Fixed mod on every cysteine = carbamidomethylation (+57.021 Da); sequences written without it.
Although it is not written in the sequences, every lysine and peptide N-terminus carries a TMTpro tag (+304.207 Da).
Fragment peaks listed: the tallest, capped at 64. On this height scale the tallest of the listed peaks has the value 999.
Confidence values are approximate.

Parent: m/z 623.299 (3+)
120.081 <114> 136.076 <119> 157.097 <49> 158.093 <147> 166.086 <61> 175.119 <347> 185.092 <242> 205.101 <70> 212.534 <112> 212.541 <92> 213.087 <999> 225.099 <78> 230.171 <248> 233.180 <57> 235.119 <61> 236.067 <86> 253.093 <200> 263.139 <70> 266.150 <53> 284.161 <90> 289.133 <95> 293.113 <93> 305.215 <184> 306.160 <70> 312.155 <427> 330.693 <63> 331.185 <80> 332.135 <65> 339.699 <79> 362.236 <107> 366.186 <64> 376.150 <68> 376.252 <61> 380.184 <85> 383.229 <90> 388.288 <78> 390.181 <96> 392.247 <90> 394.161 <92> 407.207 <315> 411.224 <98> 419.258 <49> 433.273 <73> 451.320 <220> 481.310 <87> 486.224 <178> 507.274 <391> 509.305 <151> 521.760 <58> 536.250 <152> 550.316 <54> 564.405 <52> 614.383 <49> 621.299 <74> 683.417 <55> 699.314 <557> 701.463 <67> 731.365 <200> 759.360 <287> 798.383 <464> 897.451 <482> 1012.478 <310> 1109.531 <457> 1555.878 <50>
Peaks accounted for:
175.119	y1 +R
306.160	y2 +M
407.207	y3 +T
536.250	y4 +E
699.314	y5 +Y
798.383	y6 +V
897.451	y7 +V
1012.478	y8 +D
1109.531	y9 +P
392.247	b1 +S
507.274	b2 +D
759.360	b4 +DH
380.184	b4++
486.224	b6++ +PD
158.093	y1-NH3
289.133	y2-NH3
390.181	y3-NH3
731.365	a4
185.092	int(PD-CO)
213.087	int(PD)
225.099	int(DH-CO)
235.119	int(HP)
253.093	int(DH)
263.139	int(VY)
293.113	int(YE)
312.155	int(PDV)
376.150	int(YET-H2O)
394.161	int(YET)
411.224	int(PDVV)
136.076	imm Y
305.215	cleaved tag
Best match: SDDHPDVVYETMR
Confidence: almost certain, 99%
Also possible: none
Modifications: only the fixed ones
Calculated monoisotopic mass: 1866.8743 Da
Protein's organism: Rattus norvegicus
Order not shown by the fragments: D3-H4

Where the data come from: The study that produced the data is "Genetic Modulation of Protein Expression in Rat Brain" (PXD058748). The sample under study is from Rattus norvegicus. Sample details: material: whole brain. Enzyme used for proteolysis: trypsin. MS/MS on Orbitrap Fusion, fragmentation by HCD.